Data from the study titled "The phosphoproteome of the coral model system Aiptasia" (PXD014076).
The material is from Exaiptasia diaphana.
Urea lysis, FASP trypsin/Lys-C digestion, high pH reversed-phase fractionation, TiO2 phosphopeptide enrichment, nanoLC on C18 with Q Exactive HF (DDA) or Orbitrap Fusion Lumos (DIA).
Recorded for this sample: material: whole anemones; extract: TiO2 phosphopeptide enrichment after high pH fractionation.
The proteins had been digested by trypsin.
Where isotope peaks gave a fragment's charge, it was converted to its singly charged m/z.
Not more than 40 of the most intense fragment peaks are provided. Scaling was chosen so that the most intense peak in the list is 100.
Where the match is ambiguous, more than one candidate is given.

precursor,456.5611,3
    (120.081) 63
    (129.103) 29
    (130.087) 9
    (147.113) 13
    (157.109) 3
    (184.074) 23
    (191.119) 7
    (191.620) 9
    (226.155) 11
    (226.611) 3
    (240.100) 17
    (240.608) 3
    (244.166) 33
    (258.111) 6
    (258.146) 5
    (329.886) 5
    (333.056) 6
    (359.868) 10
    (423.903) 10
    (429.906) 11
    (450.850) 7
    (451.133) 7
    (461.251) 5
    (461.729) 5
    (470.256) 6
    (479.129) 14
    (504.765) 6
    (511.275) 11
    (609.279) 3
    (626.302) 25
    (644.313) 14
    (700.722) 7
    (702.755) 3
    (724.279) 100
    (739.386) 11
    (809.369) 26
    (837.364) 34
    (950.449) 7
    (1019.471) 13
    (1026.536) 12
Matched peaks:
| m/z | ion |
|---|---|
| 147.11 | y1 |
| 244.17 | y2 |
| 157.11 | b2^2 |
| 240.61 | b3^2 |
| 724.28 | b5 |
| 837.36 | b6 |
| 950.45 | b7 |
| 129.10 | y1-18 |
| 130.09 | y1-17 |
| 226.16 | y2-18 |
| 191.62 | b3-98^2 |
| 511.28 | b4-98 |
| 626.30 | b5-98 |
| 739.39 | b6-98 |
| 1019.47 | b8-18 |
| 470.26 | b8-98^2 |
| 1026.54 | b9-98 |
| 809.37 | a6 |
| 423.90 | precursor-98^3 |
Assignment: RRS[+79.9663]EDILSSPK - secure
Modifications: phosphorylation on S3
Theoretical neutral mass: 1366.6606 Da
Explained intensity: 62%
Backbone bonds with an ion: 7 of 10
From protein: protein-tyrosine-phosphatase (A0A913XC29)
Observed mass: 1366.661 Da